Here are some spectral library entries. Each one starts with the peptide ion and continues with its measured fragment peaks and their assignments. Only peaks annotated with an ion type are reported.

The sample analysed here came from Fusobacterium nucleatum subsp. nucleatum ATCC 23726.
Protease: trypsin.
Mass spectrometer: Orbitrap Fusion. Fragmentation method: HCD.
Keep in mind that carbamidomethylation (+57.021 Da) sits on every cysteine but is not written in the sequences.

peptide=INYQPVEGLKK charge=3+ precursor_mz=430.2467
881.51/7 = y8-NH3, 770.48/34 = y7, 673.43/8 = y6, 624.37/5 = internal PVEGLK, 574.36/21 = y5,
556.35/10 = y5-H2O, 496.28/6 = internal PVEGL, 445.31/18 = y4, 406.17/7 = internal NYQ, 391.20/12 = b3,
383.19/17 = internal PVEG, 326.17/7 = internal PVE, 286.14/9 = internal VEG, 275.21/19 = y2, 257.20/6 = y2-H2O,
228.13/29 = b2, 211.11/11 = b2-NH3, 200.14/14 = a2, 147.11/44 = y1, 136.08/54 = imm(Y),
130.09/20 = y1-NH3, 129.10/100 = y1-H2O
Match confidence: 0.99

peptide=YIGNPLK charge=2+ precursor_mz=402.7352
641.40/4 = y6, 528.31/11 = y5, 454.27/1 = y4-NH3, 382.21/2 = internal IGNP, 357.25/26 = y3,
285.16/3 = internal IGN, 277.16/1 = b2, 269.12/9 = internal GNP, 260.20/6 = y2, 249.16/19 = a2,
147.11/24 = y1, 136.08/100 = imm(Y), 130.09/17 = y1-NH3, 129.10/27 = y1-H2O, 87.06/2 = imm(N)
Match confidence: 0.98

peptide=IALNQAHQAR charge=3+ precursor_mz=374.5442
824.41/41 = y7, 807.39/13 = y7-NH3, 710.37/34 = y6, 693.35/19 = y6-NH3, 582.31/77 = y5,
565.29/7 = y5-NH3, 511.27/86 = y4, 494.25/14 = y4-NH3, 451.21/7 = internal NQAH, 412.71/5 = y7^2+,
408.20/4 = internal AHQA, 404.20/5 = y7-NH3^2+, 357.19/11 = y3-NH3, 356.20/4 = y3-H2O, 347.18/14 = y6-NH3^2+,
337.16/19 = internal QAH, 314.15/6 = internal NQA, 299.17/5 = internal ALN, 291.66/5 = y5^2+, 266.13/21 = internal HQ,
256.14/23 = y4^2+, 246.16/24 = y2, 243.11/20 = internal NQ, 228.13/16 = internal LN, 209.10/14 = internal AH,
200.14/6 = internal LN-CO, 185.13/34 = b2, 181.11/4 = internal AH-CO, 175.12/49 = y1, 158.09/11 = y1-NH3,
157.13/100 = a2, 112.09/4 = imm(R-NH3), 110.07/31 = imm(H)
Match confidence: 0.99

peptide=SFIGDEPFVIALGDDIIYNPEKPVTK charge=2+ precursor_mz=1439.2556
1887.03/9 = y17 M+1, 1886.03/7 = y17, 1773.95/21 = y16 M+1, 1772.95/16 = y16, 1701.90/10 = y15,
1588.82/27 = y14, 1531.80/8 = y13, 1416.77/10 = y12, 1301.75/13 = y11, 1189.67/10 = y10 M+1,
1188.66/9 = y10, 1075.58/28 = y9, 992.47/14 = b9, 964.48/7 = a9, 912.52/26 = y8,
895.49/7 = y8-NH3, 893.40/7 = b8, 875.40/8 = b8-H2O, 798.47/89 = y7, 746.34/7 = b7,
652.37/10 = internal PEKPVT, 649.28/13 = b6, 641.40/8 = internal PFVIAL, 631.27/18 = b6-H2O, 621.29/7 = a6,
572.38/32 = y5, 551.32/12 = internal PEKPV, 528.32/21 = internal PFVIA, 520.24/8 = b5, 502.23/16 = b5-H2O,
469.24/13 = internal NPEK, 457.28/21 = internal PFVI, 444.28/100 = y4, 426.27/11 = y4-H2O, 415.18/14 = internal IGDE,
401.17/12 = internal LGDD, 391.20/6 = internal IYN, 355.20/65 = internal PEK, 348.19/10 = b3, 344.20/70 = internal PFV,
342.13/6 = internal DEP, 341.15/14 = internal NPE, 337.19/7 = internal PEK-H2O, 330.18/9 = b3-H2O, 302.10/11 = internal GDE,
298.18/14 = internal PVT, 286.14/24 = internal IGD, 248.16/28 = y2, 235.11/39 = b2, 207.11/34 = a2
Match confidence: 0.99